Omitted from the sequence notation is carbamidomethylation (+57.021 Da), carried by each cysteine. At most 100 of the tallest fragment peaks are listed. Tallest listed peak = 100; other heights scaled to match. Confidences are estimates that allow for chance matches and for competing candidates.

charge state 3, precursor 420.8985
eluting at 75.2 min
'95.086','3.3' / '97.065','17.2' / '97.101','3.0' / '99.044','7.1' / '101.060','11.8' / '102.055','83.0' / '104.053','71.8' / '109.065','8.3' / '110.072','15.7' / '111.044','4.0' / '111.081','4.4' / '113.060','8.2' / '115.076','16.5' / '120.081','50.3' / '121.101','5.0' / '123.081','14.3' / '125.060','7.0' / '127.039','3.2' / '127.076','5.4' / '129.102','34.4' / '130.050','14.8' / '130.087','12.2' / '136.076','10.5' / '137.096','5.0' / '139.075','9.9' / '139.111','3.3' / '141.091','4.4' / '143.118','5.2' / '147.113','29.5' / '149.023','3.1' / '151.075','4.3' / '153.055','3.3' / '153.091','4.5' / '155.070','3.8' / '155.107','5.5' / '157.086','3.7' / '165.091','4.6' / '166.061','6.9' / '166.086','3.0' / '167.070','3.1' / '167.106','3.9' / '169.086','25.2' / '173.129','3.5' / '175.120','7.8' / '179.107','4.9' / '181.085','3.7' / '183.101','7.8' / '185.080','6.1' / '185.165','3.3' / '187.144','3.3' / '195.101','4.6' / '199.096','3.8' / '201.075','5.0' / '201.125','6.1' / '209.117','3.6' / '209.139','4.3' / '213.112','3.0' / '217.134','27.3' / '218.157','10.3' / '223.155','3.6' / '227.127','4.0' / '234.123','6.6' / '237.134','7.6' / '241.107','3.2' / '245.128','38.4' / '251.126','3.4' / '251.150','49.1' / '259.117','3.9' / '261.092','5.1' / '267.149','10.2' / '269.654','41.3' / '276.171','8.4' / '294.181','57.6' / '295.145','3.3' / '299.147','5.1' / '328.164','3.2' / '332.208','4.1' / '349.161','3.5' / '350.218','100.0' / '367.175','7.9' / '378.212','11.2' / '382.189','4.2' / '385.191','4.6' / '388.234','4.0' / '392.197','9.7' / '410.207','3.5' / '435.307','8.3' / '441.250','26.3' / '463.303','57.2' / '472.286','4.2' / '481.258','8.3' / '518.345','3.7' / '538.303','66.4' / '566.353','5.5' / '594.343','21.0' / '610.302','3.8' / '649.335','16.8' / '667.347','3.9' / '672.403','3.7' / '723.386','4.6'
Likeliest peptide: LHVIMEPFFK
Confidence: very high
Lower-ranked matches: none in contention
Error: +0.0 ppm | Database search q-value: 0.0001 | Precursor neutral mass: 1259.674 Da
Fragment annotation:
- Imm-E, 102.055
- Imm-M, 104.053
- Imm-H, 110.072
- Imm-F, 120.081
- y1-H2O, 129.102
- y1-NH3, 130.087
- y1, 147.113
- internal-HV-CO, 209.139
- internal-PF-CO, 217.134
- a2, 223.155
- internal-HV, 237.134
- internal-PF, 245.128
- b2, 251.150
- internal-ME, 261.092
- internal-FF-CO, 267.149
- y4++, 269.654
- y2-H2O, 276.171
- y2, 294.181
- internal-FF, 295.145
- b3-H2O, 332.208
- b3, 350.218
- internal-PFF, 392.197
- a4, 435.307
- y3, 441.250
- b4, 463.303
- internal-HVIM, 481.258
- y4, 538.303
- b5, 594.343
- y5-H2O, 649.335
- y5, 667.347
- b6, 723.386

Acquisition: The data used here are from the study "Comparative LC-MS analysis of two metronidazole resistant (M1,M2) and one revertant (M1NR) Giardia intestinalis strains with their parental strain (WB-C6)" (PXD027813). Species: Giardia lamblia ATCC 50803. Sample conditions: material: trophozoite cells; medium: TYI-S-33; strain: WB-C6; genotype: parental, metronidazole sensitive. The proteins had been digested by trypsin. The instrument was Q Exactive Plus, and the fragmentation method was HCD.